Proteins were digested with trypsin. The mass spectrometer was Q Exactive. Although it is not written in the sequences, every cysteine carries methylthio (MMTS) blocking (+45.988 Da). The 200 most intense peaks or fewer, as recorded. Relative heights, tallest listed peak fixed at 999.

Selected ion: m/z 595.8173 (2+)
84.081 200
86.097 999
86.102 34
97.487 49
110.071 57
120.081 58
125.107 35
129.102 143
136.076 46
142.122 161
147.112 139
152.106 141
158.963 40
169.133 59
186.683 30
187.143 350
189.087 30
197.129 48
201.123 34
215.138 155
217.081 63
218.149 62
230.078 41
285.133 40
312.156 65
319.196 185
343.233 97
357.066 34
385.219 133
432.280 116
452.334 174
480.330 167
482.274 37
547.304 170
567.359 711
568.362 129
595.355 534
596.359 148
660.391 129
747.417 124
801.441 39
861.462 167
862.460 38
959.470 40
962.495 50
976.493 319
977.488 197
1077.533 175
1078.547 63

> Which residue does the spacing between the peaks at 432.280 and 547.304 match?
The separation is 115.024, consistent with aspartate (D) at residue mass 115.027.

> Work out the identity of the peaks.
147.112 [y1 +K], 218.149 [y2 +A], 319.196 [y3 +T], 432.280 [y4 +I], 547.304 [y5 +D], 660.391 [y6 +L], 747.417 [y7 +S], 861.462 [y8 +N], 976.493 [y9 +D], 1077.533 [y10 +T], 215.138 [b2 +LT], 129.102 [y1-18], 201.123 [y2-17], 959.470 [y9-17], 197.129 [b2-18], 312.156 [b3-18], 187.143 [a2], 189.087 [internal-TD-28], 217.081 [internal-TD], 230.078 [internal-DN], 84.081 [imm(K-17)], 86.097 [imm(L/I)], 862.460 [y8 13C], 977.488 [y9 13C]

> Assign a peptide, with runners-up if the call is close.
LTDNSLDITAK (confidence 99%)

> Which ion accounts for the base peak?
m/z: 86.097 | Ion: imm(L/I) | Description: the immonium ion of leucine or isoleucine

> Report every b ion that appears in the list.
b2.

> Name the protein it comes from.
Very long-chain fatty acid transport protein (FAT1, P38225), residues 576 to 586.